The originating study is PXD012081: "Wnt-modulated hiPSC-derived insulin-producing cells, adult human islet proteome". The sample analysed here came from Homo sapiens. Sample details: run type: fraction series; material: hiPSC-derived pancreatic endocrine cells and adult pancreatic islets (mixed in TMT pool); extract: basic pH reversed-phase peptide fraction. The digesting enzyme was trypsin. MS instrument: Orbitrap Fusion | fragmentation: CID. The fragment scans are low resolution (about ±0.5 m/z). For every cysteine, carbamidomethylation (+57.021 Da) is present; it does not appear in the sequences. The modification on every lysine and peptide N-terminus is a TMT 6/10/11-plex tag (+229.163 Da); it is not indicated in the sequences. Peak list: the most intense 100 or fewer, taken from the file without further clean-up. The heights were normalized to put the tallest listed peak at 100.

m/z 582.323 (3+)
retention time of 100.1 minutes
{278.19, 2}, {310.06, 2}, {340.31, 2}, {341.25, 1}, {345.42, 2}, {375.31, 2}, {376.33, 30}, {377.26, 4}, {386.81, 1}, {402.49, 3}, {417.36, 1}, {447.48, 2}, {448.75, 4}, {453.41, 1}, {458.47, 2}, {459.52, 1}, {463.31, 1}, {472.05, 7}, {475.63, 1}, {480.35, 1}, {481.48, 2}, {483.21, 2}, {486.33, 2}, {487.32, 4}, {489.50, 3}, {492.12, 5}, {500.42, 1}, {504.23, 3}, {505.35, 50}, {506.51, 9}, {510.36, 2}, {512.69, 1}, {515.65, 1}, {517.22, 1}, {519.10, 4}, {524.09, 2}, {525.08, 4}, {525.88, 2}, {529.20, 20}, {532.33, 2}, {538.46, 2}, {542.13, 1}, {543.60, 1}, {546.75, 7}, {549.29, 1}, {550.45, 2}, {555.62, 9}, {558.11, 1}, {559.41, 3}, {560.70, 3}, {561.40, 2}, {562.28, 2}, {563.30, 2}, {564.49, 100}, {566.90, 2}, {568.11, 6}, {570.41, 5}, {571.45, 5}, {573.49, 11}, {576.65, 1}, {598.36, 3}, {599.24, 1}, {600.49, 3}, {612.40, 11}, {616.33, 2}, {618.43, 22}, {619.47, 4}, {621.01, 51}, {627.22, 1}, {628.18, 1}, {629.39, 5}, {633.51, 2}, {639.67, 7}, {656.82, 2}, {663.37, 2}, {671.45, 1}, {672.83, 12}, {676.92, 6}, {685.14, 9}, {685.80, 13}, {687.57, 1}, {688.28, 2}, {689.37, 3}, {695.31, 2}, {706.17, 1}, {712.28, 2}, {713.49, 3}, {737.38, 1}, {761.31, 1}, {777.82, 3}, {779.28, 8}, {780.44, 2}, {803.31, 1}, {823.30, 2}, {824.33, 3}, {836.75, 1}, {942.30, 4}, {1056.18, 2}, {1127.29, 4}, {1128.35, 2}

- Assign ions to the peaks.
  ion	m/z
y1	376.33
y2	505.35
y3	618.43
y4	689.37
b3	529.20
b4	616.33
b5	779.28
b6	942.30
b8++	564.49
b9++	621.01
b10++	685.80
y2-H2O	487.32
b4-H2O	598.36
y1 M+1	377.26
y2 M+1	506.51
b4-H2O M+1	599.24
y3 M+1	619.47
b5 M+1	780.44

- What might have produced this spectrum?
  EAVSYYNALEK
Confidence in the match: near certain

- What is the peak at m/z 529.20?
  m/z 529.20 is due to b3, that is, the first 3 residues (EAV), charge 1+.